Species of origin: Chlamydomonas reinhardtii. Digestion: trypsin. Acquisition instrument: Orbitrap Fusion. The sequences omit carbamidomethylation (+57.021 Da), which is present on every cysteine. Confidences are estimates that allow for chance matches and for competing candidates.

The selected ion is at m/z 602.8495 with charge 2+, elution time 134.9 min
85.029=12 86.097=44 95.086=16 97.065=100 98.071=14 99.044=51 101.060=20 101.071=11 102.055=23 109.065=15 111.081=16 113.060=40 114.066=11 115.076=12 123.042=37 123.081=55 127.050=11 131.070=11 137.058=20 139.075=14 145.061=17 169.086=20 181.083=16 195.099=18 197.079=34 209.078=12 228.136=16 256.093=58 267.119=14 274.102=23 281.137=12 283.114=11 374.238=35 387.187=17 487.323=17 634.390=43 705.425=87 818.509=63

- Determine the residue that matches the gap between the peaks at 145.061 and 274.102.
  Between the peaks lies a gap of 129.041, matching glutamate (E), for which the residue mass is 129.043.

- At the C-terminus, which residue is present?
  K (lysine).

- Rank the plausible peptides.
  GSELLAFLNLK (confidence 0.99)

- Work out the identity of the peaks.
    86.097 Imm-L/I
  102.055 Imm-E
  127.050 b2-H2O+
  145.061 b2+
  256.093 b3-H2O+
  274.102 b3+
  374.238 y3+
  387.187 b4+
  487.323 y4+
  634.390 y5+
  705.425 y6+
  818.509 y7+

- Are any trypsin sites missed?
  Zero missed sites.

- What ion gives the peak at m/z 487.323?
  Assignment for m/z 487.323: y4+, i.e. the last 4 residues (LNLK), charge 1+.

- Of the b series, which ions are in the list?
  b2, b3 and b4.

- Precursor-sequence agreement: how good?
  The calculated m/z comes out at 602.8504, for an error of -1.6 ppm.